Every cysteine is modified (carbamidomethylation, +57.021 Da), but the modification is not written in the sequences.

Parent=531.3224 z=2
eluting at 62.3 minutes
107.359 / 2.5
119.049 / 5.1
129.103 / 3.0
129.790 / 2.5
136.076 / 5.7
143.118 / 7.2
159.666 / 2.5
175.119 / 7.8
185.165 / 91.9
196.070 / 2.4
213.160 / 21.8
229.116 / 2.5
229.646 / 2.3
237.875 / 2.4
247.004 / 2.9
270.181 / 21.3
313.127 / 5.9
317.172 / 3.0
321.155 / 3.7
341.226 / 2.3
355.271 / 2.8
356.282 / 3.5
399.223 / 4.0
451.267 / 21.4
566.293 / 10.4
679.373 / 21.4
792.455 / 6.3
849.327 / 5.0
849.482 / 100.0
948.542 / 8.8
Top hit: LVGLLDLYR
Est. probability: 99%
Could also be: none
Mods: none
Calculated monoisotopic mass: 1060.6281 Da
Precursor mass error: +2.0 ppm
Intensity explained: 85%
Bonds covered: 7 of 8
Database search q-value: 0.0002
Source protein: Steroid hormone receptor ERR2 (Esrrb, Q61539)
Location: 314-322
Annotation: Imm-Y 136.076, y1 175.119, a2 185.165, b2 213.160, b3 270.181, y2-17 321.155, GLLD internal 399.223, y3 451.267, y4 566.293, y5 679.373, y6 792.455, y7 849.482, y8 948.542

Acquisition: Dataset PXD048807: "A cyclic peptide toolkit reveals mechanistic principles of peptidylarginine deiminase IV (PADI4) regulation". The sample was taken from Mus musculus. Sample details: strain: E14 mouse embryonic stem cells; material: cell lysate; genotype: stable expression of human PADI4; extract: cyclic peptide pull-down. The enzyme used for digestion was trypsin. Measured on Q Exactive (HCD).